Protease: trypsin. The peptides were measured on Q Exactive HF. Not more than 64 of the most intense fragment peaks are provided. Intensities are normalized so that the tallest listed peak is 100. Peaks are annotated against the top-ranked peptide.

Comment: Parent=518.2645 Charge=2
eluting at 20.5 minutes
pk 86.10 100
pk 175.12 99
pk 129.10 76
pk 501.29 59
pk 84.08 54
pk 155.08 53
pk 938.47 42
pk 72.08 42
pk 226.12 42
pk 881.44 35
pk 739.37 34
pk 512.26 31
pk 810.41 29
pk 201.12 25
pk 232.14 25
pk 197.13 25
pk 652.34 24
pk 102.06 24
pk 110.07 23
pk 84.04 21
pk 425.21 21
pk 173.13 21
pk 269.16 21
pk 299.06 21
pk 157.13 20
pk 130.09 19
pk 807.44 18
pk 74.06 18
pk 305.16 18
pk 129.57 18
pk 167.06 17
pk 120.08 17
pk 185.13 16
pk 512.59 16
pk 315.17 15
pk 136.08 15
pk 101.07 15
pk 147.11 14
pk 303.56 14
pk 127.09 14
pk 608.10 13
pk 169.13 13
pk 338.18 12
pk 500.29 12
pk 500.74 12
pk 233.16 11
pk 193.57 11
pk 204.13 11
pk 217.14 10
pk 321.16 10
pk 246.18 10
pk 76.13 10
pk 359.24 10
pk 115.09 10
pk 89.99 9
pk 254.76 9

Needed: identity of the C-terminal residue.
R (arginine).

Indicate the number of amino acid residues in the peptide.
10 residues.

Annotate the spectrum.
175.12 y1 +R, 338.18 y2 +Y, 425.21 y3 +S, 652.34 y5 +NL, 739.37 y6 +S, 810.41 y7 +A, 881.44 y8 +A, 938.47 y9 +G, 155.08 b2 +PG, 226.12 b3 +A, 321.16 y2-NH3, 127.09 a2, 86.10 imm(L/I), 136.08 imm(Y)

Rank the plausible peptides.
PGAASNLSYR
Posterior probability: 0.99

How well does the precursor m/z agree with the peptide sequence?
The mass error is -0.1 ppm, as the calculated m/z is 518.2645.